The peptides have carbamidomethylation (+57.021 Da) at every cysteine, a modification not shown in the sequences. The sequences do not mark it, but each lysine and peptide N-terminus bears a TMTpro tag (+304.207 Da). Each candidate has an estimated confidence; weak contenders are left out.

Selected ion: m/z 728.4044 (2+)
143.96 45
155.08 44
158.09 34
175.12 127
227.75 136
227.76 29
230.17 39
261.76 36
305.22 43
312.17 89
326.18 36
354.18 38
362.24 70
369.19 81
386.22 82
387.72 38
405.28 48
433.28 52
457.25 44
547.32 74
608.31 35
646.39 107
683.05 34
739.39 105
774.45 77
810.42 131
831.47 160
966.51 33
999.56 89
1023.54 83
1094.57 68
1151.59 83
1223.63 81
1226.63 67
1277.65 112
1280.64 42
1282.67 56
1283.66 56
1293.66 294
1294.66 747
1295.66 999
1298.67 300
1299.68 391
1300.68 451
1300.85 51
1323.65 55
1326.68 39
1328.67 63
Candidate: GAGGVAGGPAAGPGR
Certainty: 99%
Modifications: only the fixed ones; Molecular formula: C55[13C]7H103N19[15N]2O19; Monoisotopic mass: 1454.7915 Da; Intensity explained: 27%; Cleavages seen: 11 of 14; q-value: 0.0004; Protein match: Mitoferrin-2 (SLC25A28, Q96A46); Protein positions: 7-21; Neutral mass: 1454.794 Da; Order taken from the database: P9-A10, G12-G14
Identified fragments: y1-17 at 158.09; y1 at 175.12; tag ion at 305.22; y3-17 at 312.17; b1 at 362.24; y4-17 at 369.19; y4 at 386.22; a2 at 405.28; b2 at 433.28; y5 at 457.25; b4 at 547.32; y7-17 at 608.31; b5 at 646.39; y9 at 739.39; b7 at 774.45; y10 at 810.42; b8 at 831.47; y12 at 966.51; b10 at 999.56; y13 at 1023.54; y14 at 1094.57

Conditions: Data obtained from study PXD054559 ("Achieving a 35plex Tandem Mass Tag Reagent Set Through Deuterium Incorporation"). Source species: Homo sapiens. The study extends TMTpro isobaric tagging to a 35-plex set by adding deuterium-containing reporter variants, normalising non-deuterated and deuterated channels as separate sub-plexes joined by a bridge channel. The approach was applied to compare protein expression between human cell lines and to a cysteine chemoproteomics experiment for compounds binding Pin1 cysteine-113. Sample conditions: material: cells. Enzyme: trypsin. Fragmentation technique: HCD.